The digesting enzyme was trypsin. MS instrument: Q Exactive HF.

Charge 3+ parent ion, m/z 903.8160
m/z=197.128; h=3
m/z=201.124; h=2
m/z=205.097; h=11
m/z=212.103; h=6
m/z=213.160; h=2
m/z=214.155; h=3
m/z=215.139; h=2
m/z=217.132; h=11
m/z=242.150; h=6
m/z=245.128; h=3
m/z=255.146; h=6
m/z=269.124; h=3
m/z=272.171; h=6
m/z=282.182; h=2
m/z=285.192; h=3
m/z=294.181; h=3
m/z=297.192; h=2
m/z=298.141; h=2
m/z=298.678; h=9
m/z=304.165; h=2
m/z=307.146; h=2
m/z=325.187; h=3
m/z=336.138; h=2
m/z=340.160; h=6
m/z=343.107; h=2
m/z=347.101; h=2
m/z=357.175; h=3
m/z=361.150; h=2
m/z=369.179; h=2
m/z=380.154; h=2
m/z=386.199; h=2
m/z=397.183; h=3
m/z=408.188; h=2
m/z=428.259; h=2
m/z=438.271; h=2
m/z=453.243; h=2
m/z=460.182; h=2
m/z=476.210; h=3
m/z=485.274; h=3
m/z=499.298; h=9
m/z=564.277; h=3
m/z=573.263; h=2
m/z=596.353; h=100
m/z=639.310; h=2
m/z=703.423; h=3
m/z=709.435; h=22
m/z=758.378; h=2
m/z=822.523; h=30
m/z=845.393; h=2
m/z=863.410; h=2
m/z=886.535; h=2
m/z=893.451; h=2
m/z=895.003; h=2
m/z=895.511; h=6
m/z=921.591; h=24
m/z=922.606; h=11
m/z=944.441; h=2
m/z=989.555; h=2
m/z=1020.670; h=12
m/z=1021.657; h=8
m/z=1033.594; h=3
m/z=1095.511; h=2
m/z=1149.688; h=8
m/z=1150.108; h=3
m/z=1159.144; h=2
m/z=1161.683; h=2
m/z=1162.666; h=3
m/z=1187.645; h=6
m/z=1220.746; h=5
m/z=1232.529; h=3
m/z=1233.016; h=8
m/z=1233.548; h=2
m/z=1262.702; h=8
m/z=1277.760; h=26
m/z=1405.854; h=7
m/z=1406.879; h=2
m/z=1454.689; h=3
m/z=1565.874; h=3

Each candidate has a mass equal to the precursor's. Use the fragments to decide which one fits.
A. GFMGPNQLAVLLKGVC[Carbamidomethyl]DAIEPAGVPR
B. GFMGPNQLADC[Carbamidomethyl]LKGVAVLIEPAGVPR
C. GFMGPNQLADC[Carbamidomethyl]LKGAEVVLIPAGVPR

Selected: C, GFMGPNQLADC[Carbamidomethyl]LKGAEVVLIPAGVPR. Matching b and y ions: 11 for A, 15 for B and 21 for C.

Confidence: 99%
Ion assignments:
| m/z | ion |
|---|---|
| 197.128 | internal VP |
| 205.097 | b2 |
| 212.103 | internal PN |
| 213.160 | internal VL |
| 214.155 | internal QL-CO |
| 242.150 | internal QL |
| 255.146 | y2-NH3 |
| 269.124 | internal GPN |
| 272.171 | y2 |
| 282.182 | internal IPA |
| 298.678 | y6++ |
| 325.187 | internal PAGV |
| 336.138 | b3 |
| 340.160 | internal PNQ |
| 347.101 | internal ADC[Carbamidomethyl] |
| 357.175 | internal GAEV |
| 397.183 | internal GPNQ |
| 428.259 | y4 |
| 453.243 | internal PNQL |
| 499.298 | y5 |
| 596.353 | y6 |
| 639.310 | internal PNQLAD |
| 703.423 | y14++ |
| 709.435 | y7 |
| 822.523 | y8 |
| 845.393 | b8 |
| 921.591 | y9 |
| 944.441 | b18++ |
| 989.555 | y19++ |
| 1020.670 | y10 |
| 1149.688 | y11 |
| 1159.144 | y22++ |
| 1187.645 | y23++ |
| 1220.746 | y12 |
| 1277.760 | y13 |
| 1405.854 | y14 |